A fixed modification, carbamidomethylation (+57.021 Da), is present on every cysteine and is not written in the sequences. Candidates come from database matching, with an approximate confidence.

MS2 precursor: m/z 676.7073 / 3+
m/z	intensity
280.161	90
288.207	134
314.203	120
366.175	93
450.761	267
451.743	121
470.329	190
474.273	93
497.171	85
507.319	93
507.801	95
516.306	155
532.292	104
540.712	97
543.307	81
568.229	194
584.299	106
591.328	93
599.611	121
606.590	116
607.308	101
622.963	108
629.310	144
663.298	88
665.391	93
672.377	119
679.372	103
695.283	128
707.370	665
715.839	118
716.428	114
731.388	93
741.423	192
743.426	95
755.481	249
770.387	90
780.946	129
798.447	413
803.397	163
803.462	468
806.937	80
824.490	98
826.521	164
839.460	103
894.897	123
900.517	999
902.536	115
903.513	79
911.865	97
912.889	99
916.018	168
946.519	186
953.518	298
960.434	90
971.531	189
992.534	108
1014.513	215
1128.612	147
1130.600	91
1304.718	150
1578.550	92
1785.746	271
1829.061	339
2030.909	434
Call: DHLVEIPPNLPSSLVELR - 90%
Mods: none
Elemental formula: C91H150N24O28
Matched intensity: 29%
Protein match: Biglycan (Bgn, Q3TAF9)
Location: 149-166
Organism: Mus musculus
Measured neutral mass: 2027.100 Da
Order not fixed by the main ion series: D1-L3, V4-I6, P7-L10, S13-L14, V15-E16, L17-R18
Identified fragments: 288.207 = y2, 366.175 = b3, 450.761 = y8 2+, 516.306 = y4, 707.370 = b6, 716.428 = y6, 803.462 = y7, 900.517 = y8, 1128.612 = b10, 1304.718 = y12-NH3

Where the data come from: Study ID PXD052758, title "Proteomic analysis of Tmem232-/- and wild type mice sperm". Organism of origin: Mus musculus. Sample details: material: sperm from caudal epididymis; time: 8 weeks old; multiplexed genotypes: Tmem232 knockout and wild type. The enzyme used for digestion was trypsin. Run on timsTOF Pro. Fragment m/z values are singly charged equivalents where a charge could be assigned, and as recorded otherwise.